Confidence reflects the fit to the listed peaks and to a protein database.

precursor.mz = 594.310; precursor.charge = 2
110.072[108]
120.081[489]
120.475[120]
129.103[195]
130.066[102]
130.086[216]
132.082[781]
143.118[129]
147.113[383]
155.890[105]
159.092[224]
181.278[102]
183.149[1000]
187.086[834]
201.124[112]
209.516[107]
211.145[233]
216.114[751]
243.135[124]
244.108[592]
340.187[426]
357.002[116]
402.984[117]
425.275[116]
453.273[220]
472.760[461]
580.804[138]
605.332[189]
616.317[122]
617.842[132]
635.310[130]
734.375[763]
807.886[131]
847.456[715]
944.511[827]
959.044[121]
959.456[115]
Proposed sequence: GWPLELLCEK (95%); alternatively GWPLELICEK (5%)
Modified residues: none
Monoisotopic mass: 1186.6056 Da
Share of listed intensity explained: 63%
Residues the ladder does not order: G1-W2, L6-E9
Peak annotations under the best match:
  129.103 y1-H2O
  130.086 y1-NH3
  147.113 y1
  159.092 immonium W
  183.149 int(PL-CO)
  211.145 int(PL)
  216.114 a2
  243.135 int(LE)
  244.108 b2
  340.187 int(PLE)
  453.273 int(PLEL)
  472.760 y8^2+
  605.332 y5
  734.375 y6
  847.456 y7
  944.511 y8

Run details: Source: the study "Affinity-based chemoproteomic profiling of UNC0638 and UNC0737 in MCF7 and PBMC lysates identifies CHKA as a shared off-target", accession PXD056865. In terms of species, the sample is from Homo sapiens. Recorded for this sample: strain: MCF7; material: whole cell lysate; extract: affinity pull-down on immobilised UNC0965 (biotinylated UNC0638). Proteolysis: trypsin. The peptides were measured on Q Exactive. Processing: isotope clusters collapsed and converted to charge 1; other peaks left as measured.